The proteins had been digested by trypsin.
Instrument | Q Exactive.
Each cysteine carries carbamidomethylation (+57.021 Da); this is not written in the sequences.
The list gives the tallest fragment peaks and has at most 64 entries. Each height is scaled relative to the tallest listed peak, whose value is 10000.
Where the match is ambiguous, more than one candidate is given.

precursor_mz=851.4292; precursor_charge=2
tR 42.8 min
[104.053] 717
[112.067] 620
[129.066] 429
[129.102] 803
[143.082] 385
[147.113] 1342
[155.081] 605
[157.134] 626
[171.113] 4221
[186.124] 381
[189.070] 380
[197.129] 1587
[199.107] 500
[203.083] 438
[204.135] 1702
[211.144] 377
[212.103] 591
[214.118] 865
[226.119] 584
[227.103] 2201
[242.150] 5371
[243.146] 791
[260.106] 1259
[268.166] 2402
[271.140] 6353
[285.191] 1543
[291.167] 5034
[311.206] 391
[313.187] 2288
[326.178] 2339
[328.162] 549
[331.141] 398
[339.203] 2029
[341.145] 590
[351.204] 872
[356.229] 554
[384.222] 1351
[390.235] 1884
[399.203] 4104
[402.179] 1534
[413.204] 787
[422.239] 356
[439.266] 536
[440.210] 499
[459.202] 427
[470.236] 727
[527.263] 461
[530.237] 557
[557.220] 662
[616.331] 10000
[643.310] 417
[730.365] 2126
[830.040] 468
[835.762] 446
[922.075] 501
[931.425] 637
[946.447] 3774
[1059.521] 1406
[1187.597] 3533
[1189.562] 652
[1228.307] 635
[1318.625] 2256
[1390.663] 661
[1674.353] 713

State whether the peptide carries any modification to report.
None.

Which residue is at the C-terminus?
It is lysine (K).

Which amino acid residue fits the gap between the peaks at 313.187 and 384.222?
They sit 71.035 apart, and that matches alanine (A) (residue mass 71.037).

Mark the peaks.
m/z 147.113: y1 +K
m/z 204.135: y2 +G
m/z 291.167: y3 +S
m/z 390.235: y4 +V
m/z 616.331: y6 +PE
m/z 730.365: y7 +N
m/z 946.447: y9 +SE
m/z 1059.521: y10 +L
m/z 1187.597: y12 +GA
m/z 1318.625: y13 +M
m/z 171.113: b2 +IG
m/z 242.150: b3 +A
m/z 313.187: b4 +A
m/z 384.222: b5 +A
m/z 129.102: y1-H2O
m/z 186.124: y2-H2O
m/z 285.191: a4
m/z 356.229: a5
m/z 129.066: internal GA
m/z 143.082: internal AA
m/z 189.070: internal MG
m/z 199.107: internal PE-CO
m/z 203.083: internal AM
m/z 212.103: internal NP
m/z 214.118: internal AAA
m/z 227.103: internal PE
m/z 260.106: internal AMG
m/z 271.140: internal GAAA
m/z 331.141: internal AAMG
m/z 341.145: internal ENP
m/z 413.204: internal PEVS
m/z 104.053: imm(M)

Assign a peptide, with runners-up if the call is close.
IGAAAMGALSENPEVSGK
P(correct): 0.99